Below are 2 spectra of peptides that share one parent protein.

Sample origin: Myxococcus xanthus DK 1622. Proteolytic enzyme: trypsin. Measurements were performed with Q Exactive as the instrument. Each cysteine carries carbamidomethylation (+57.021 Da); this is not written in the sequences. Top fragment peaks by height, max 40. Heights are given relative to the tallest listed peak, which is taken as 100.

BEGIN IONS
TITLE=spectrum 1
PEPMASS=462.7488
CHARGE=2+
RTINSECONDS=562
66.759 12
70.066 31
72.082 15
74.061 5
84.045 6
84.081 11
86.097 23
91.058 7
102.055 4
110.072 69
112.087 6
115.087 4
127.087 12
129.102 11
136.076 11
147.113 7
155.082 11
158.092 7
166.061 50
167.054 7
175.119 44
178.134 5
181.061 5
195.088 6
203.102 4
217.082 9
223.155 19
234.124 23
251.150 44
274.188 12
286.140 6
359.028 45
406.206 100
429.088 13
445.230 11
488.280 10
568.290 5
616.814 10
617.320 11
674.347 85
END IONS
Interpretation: IHGEVVDR
Confidence in the match: 99%
Explained peaks: 72.082 -> Imm-V | 84.045 -> Imm-E-H2O | 86.097 -> Imm-L/I | 102.055 -> Imm-E | 110.072 -> Imm-H | 112.087 -> Imm-R-NH3 | 158.092 -> y1-NH3 | 175.119 -> y1 | 195.088 -> HG internal | 223.155 -> a2 | 251.150 -> b2 | 286.140 -> GEV internal | 406.206 -> y7++ | 488.280 -> y4 | 617.320 -> y5 | 674.347 -> y6

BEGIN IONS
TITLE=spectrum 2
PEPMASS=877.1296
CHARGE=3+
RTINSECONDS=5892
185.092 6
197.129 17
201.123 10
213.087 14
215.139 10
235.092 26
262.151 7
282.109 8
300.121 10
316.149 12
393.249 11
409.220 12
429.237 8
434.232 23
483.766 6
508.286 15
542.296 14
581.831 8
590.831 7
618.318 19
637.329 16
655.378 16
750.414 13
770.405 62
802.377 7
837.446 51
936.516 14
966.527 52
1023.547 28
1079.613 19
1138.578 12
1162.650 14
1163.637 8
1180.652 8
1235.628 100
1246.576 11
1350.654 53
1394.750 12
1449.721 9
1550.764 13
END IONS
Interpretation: KQDAVLDPVLTVDPDSVSLEVFSR
Confidence in the match: 99%
Explained peaks: 185.092 -> DP-CO internal | 197.129 -> PV internal | 201.123 -> TV internal | 213.087 -> DP internal | 215.139 -> LT internal | 262.151 -> y2 | 282.109 -> PDS-H2O internal | 300.121 -> PDS internal | 316.149 -> TVD internal | 409.220 -> y3 | 429.237 -> LTVD internal | 434.232 -> b8++ | 483.766 -> b9++ | 508.286 -> y4 | 542.296 -> b5 | 581.831 -> b11-H2O++ | 590.831 -> b11++ | 618.318 -> y11++ | 637.329 -> y5 | 655.378 -> b6 | 750.414 -> y6 | 770.405 -> b7 | 837.446 -> y7 | 936.516 -> y8 | 966.527 -> b9 | 1023.547 -> y9 | 1079.613 -> b10 | 1138.578 -> y10 | 1162.650 -> b11-H2O | 1163.637 -> b11-NH3 | 1180.652 -> b11 | 1235.628 -> y11 | 1350.654 -> y12 | 1394.750 -> b13 | 1449.721 -> y13 | 1550.764 -> y14

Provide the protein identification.
SWIM zinc finger domain protein (MXAN_0141, Q1DFZ9).

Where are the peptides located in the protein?
KQDAVLDPVLTVDPDSVSLEVFSR (108-131), IHGEVVDR (465-472).

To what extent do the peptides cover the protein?
Sequence coverage: 32/617 residues, 5%.